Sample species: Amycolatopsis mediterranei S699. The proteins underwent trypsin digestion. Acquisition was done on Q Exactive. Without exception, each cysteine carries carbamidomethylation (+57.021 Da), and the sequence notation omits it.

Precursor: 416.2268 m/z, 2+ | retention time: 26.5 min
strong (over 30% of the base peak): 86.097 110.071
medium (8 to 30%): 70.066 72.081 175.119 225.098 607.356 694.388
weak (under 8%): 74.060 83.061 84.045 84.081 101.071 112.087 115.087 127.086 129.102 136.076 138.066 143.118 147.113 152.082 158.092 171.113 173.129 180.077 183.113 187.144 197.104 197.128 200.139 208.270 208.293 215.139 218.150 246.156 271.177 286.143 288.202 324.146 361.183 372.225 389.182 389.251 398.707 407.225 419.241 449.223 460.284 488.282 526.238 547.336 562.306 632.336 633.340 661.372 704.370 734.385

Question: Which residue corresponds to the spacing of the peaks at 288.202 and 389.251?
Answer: The gap comes to 101.049. The residue that fits is threonine (T), residue mass 101.048.

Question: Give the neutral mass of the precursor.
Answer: 830.439 Da = 2 × (m/z − 1.00728).

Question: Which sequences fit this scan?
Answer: HSFATIR, confident, 99%

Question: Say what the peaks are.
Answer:
  175.119 y(1) +R
  288.202 y(2) +I
  389.251 y(3) +T
  460.284 y(4) +A
  607.356 y(5) +F
  694.388 y(6) +S
  225.098 b(2) +HS
  158.092 y(1)-17
  271.177 y(2)-17
  372.225 y(3)-17
  526.238 b(5)-18
  197.104 a(2)
  407.225 parent-18^2
  187.144 TI-28 internal
  197.128 TI-18 internal
  215.139 TI internal
  74.060 imm T
  86.097 imm L/I
  110.071 imm H
  112.087 imm R-17

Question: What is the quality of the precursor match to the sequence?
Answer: The error is -1.0 ppm, given a calculated m/z of 416.2272.

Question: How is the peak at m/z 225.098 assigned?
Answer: Peak at m/z 225.098, assigned b(2): the first 2 residues (HS), charge 1+.

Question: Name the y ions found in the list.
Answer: y1, y2, y3, y4, y5 and y6.

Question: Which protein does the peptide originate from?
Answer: Precorrin-8X methylmutase (RAM_36235, A0A9R0UCF4), residues 14 to 20.